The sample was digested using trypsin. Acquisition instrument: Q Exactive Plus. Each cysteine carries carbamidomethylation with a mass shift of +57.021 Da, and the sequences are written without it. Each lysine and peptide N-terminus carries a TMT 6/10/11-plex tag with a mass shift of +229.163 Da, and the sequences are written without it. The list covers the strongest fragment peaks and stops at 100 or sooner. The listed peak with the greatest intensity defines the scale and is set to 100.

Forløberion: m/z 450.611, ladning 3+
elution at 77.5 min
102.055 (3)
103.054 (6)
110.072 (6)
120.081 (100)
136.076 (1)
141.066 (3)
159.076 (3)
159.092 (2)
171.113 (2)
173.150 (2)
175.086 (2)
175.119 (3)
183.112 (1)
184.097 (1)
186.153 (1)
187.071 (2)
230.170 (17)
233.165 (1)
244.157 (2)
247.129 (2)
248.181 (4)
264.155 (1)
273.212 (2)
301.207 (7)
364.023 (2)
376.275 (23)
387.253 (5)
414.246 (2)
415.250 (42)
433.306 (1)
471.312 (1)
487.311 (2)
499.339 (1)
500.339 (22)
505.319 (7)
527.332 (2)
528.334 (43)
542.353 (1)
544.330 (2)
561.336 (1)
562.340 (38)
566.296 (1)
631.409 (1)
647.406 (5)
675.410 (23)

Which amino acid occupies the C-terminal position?
Lysine (K)

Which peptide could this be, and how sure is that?
1. ANLFLGEK - 0.99

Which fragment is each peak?
376.275 y1, 505.319 y2, 562.340 y3, 301.207 b1, 415.250 b2, 528.334 b3, 487.311 y2-H2O, 244.157 y2-H2O++, 544.330 y3-H2O, 273.212 a1, 387.253 a2, 500.339 a3, 675.410 precursor++, 159.076 GE-CO internal, 171.113 LG internal, 187.071 GE internal, 102.055 imm(E), 120.081 imm(F), 230.170 tag ion

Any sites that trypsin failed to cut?
Missed cleavages: none.

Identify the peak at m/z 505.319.
For m/z 505.319, the assignment is y2: the last 2 residues (EK), charge 1+.

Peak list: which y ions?
y1, y2 and y3.

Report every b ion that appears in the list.
b1, b2 and b3.